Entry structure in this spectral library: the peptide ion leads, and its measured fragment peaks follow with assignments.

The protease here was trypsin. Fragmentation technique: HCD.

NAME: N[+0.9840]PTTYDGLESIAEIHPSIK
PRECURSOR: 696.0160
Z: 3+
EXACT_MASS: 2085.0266
    120.081|471
    129.102|643 "y1-H2O+"
    130.087|276 "y1-NH3+"
    136.076|627 "Imm-Y"
    143.082|159
    147.113|441 "y1+"
    157.133|203
    171.113|156
    173.092|135
    173.129|230
    175.119|221
    185.092|563 "a2+"
    187.071|271
    199.072|209
    199.107|146
    200.139|142
    201.124|300
    212.103|139
    213.087|310 "b2+"
    215.139|199
    216.098|158
    226.119|139
    229.082|405
    234.145|319
    237.124|150
    243.134|155
    254.150|146
    296.125|235 "b3-H2O+"
    314.135|195 "b3+"
    325.188|134
    336.120|146 "int YDG"
    341.146|362
    344.108|672
    379.161|208
    392.164|156
    397.172|167 "b4-H2O+"
    429.197|184
    444.284|871 "y4+"
    457.190|311
    473.248|255
    491.285|265
    563.327|149 "y5-H2O+"
    574.298|349
    581.337|280 "y5+"
    604.362|153
    612.310|164
    645.334|374
    686.359|142
    758.415|195
    804.482|526
    814.367|156
    822.444|213
    823.474|468 "y7+"
    845.439|170
    854.480|181
    863.379|204 "b8+"
    894.505|1000 "y8+"
    918.475|338
    933.527|509
    1007.589|195 "y9+"
    1046.606|180
    1094.625|339 "y10+"
    1223.671|295 "y11+"
    1224.654|154
Conf.: 0.95

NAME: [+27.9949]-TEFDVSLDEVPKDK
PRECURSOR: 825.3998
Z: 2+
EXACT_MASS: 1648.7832
    120.081|611 "Imm-F"
    129.102|117 "y1-H2O+"
    130.050|159 "b1+"
    130.086|27 "y1-NH3+"
    136.076|38
    147.113|52 "y1+"
    173.129|22 "int SL-CO"
    175.119|25
    187.108|49 "int VS"
    197.056|26
    201.123|27 "int SL"
    213.087|20
    226.155|171 "int PK"
    231.096|60 "a2+"
    235.107|26 "int FD-CO"
    241.082|182 "b2-H2O+"
    245.077|27 "int DE"
    259.092|336 "b2+"
    262.140|143 "y2+"
    263.103|120 "int FD"
    302.136|21 "int DVS"
    316.154|21
    341.183|77 "int PKD"
    344.148|19
    359.194|38
    362.173|19 "int FDV"
    374.135|36 "int EFD-H2O"
    378.166|73 "a3+"
    390.234|45 "y3+"
    392.144|36 "int EFD"
    406.161|192 "b3+"
    431.195|20
    445.193|53 "int SLDE"
    459.151|98
    469.276|76 "y4-H2O+"
    475.181|22
    485.166|40
    487.287|1000 "y4+"
    491.758|22
    493.192|24 "a4+"
    503.177|225 "b4-H2O+"
    515.776|20 "y9++"
    516.272|24
    521.187|319 "b4+"
    544.262|33
    565.310|18 "y10++"
    586.358|97 "y5+"
    592.258|22 "a5+"
    620.255|101 "b5+"
    659.285|23
    671.258|18
    689.276|71 "b6-H2O+"
    697.390|24 "y6-H2O+"
    707.286|49 "b6+"
    715.399|77 "y6+"
    802.366|30 "b7-H2O+"
    830.425|165 "y7+"
    884.433|27
    943.510|142 "y8+"
    1012.536|27 "y9-H2O+"
    1030.542|463 "y9+"
    1129.609|144 "y10+"
    1244.638|135 "y11+"
    1391.705|31 "y12+"
Conf.: 0.85